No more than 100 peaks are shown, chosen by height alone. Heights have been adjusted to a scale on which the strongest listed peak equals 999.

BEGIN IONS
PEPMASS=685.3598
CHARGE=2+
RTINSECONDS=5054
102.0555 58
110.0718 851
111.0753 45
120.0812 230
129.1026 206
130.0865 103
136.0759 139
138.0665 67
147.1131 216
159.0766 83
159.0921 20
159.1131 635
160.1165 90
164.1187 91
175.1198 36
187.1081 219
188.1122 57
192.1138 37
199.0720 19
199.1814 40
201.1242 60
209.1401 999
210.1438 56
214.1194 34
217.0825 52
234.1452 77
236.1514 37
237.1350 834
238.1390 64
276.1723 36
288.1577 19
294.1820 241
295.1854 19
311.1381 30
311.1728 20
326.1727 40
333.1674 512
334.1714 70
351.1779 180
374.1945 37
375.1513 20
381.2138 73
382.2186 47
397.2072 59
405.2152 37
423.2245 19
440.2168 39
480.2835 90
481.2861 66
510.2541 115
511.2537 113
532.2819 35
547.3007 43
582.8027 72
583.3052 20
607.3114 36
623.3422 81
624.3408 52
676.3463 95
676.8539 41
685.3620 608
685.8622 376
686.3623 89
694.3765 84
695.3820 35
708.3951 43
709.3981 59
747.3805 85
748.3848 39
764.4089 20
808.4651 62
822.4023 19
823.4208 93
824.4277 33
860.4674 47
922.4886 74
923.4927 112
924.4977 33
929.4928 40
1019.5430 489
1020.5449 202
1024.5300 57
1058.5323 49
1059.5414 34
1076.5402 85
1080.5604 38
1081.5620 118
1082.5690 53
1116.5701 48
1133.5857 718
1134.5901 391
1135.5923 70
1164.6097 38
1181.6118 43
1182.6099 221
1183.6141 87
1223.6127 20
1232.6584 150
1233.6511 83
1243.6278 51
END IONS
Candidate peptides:
1) HVNPVQ[+0.9840]ALSEFK, confident
Mods: deamidation on Q6
Calculated mass: 1368.7038 Da
Precursor mass error: +0.9 ppm
Taxon: Homo sapiens
Observed mass: 1368.705 Da
Residues whose order the peaks leave open: none
Assignments: 209.1401 a2 | 110.0718 Imm-H | 237.1350 b2 | 1133.5857 y10 | 685.3620 parent^2+ | 333.1674 b3-H2O | 1019.5430 y9 | 1134.5901 y10 isotope | 685.8622 parent^2+ isotope | 294.1820 y2 | 120.0812 Imm-F | 147.1131 y1 | 129.1026 y1-H2O | 1020.5449 y9 isotope | 351.1779 b3 | 1232.6584 y11 | 510.2541 y4 | 130.0865 y1-NH3 | 676.3463 b6 | 823.4208 y7 | 686.3623 parent^2+ 2nd isotope | 1076.5402 b10 | 747.3805 b7 | 694.3765 y6 | 1233.6511 y11 isotope | 623.3422 y5 | 922.4886 y8 | 1135.5923 y10 2nd isotope | 334.1714 b3-H2O isotope | 238.1390 b2 isotope | 201.1242 int. LS | 397.2072 int. PVQ[+0.9840]A | 102.0555 Imm-E | 210.1438 a2 isotope | 624.3408 y5 isotope | 217.0825 int. SE | 1058.5323 b10-H2O | 1116.5701 y10-NH3 | 860.4674 b8 | 111.0753 Imm-H isotope | 547.3007 b5 | 929.4928 b9-H2O | 326.1727 int. PVQ[+0.9840] | 440.2168 int. NPVQ[+0.9840] | 748.3848 b7 isotope | 405.2152 y3-H2O | 374.1945 b7^2+ | 276.1723 y2-H2O | 695.3820 y6 isotope | 1059.5414 b10-H2O isotope | 214.1194 int. VN | 824.4277 y7 isotope | 1223.6127 b11 | 311.1728 int. VNP | 199.0720 int. SE-H2O | 423.2245 y3 | 295.1854 y2 isotope

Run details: The sample was sourced from Homo sapiens. The sample: material: saliva; clinical group: healthy; fraction: 1. The proteins underwent trypsin digestion. Peptides were fragmented with HCD.